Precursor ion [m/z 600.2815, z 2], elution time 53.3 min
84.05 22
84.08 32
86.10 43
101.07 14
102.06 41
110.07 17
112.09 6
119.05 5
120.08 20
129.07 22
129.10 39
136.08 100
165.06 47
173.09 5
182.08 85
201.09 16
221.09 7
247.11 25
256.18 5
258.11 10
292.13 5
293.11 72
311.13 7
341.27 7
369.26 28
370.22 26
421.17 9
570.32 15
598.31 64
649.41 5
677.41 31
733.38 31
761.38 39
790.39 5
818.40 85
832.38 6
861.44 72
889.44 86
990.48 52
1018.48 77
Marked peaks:
- y1, 182.08
- y2, 311.13
- b2, 256.18
- b3, 370.22
- b5, 598.31
- b6, 761.38
- b7, 818.40
- b8, 889.44
- b9, 1018.48
- y2-H2O, 293.11
- y4-H2O, 421.17
- a5, 570.32
- a6, 733.38
- a8, 861.44
- a9, 990.48
- int. GA-CO, 101.07
- int. GA, 129.07
- int. AE-CO, 173.09
- int. AE, 201.09
- int. YG, 221.09
- int. GAE, 258.11
- int. YGA, 292.13
- Imm-E-H2O, 84.05
- Imm-E, 102.06
- Imm-R-NH3, 112.09
- Imm-Y, 136.08
First choice: RVNPMYGAEY - almost certain
Modified residues: none; Formula: C53H78N14O16S; Mass error: +3.6 ppm; Matched intensity: 76%; Bonds covered: 7 of 9; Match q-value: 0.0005; Protein: Chondroitin sulfate synthase 1 (CHSY1, Q86X52); Organism: Homo sapiens; Precursor neutral mass: 1198.548 Da; Stretches of unproven order: R1-V2, P4-M5

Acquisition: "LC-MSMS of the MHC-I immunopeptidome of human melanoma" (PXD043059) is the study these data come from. Organism: Homo sapiens. Recorded for this sample: extract: MHC class I immunoprecipitated peptides. No protease was added before measurement. Mass spectrometer used: orbitrap.